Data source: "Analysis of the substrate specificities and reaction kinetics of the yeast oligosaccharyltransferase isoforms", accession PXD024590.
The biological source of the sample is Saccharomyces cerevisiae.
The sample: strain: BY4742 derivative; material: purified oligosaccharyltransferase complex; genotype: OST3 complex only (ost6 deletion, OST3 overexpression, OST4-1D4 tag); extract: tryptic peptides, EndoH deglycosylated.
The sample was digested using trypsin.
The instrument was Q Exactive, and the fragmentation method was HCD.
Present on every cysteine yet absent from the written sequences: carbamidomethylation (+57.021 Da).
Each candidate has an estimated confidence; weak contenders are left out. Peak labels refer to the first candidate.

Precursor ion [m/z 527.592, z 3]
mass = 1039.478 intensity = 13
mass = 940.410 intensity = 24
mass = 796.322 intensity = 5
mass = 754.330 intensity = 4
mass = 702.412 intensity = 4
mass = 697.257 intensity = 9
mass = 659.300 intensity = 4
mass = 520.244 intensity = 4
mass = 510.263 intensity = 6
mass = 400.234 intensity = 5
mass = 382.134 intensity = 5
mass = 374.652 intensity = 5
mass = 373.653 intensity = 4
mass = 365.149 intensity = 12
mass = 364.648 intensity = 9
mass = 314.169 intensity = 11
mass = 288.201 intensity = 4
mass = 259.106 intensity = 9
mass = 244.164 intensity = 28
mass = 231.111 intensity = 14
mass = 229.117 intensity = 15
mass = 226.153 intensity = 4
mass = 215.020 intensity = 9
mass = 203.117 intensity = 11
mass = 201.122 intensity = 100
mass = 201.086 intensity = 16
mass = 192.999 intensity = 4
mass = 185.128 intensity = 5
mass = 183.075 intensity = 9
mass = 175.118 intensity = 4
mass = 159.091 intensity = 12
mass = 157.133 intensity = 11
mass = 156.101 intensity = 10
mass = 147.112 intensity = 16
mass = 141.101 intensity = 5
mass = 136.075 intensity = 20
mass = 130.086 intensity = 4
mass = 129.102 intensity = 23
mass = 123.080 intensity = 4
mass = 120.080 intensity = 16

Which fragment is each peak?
{"129.102": "y1-H2O", "130.086": "y1-NH3", "147.112": "y1", "157.133": "internal-AI-CO", "159.091": "immonium W", "183.075": "internal-EA-H2O", "185.128": "internal-AI", "201.086": "internal-EA", "201.122": "a2", "226.153": "y2-H2O", "229.117": "b2", "244.164": "y2", "314.169": "internal-IEA", "382.134": "internal-EDH", "510.263": "y4", "520.244": "y8^2", "754.330": "y6", "940.410": "y7", "1039.478": "y8"}

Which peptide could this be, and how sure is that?
DIEAIVWEDHEPK (99%)

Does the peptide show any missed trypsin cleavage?
Zero.

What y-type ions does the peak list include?
y1, y2, y4, y6, y7 and y8.

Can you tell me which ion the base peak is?
m/z 201.122 corresponds to a2, i.e. the first 2 residues (DI), charge 1+, minus CO.

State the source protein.
Arginine permease CAN1 (CAN1, P04817), residues 567 to 579.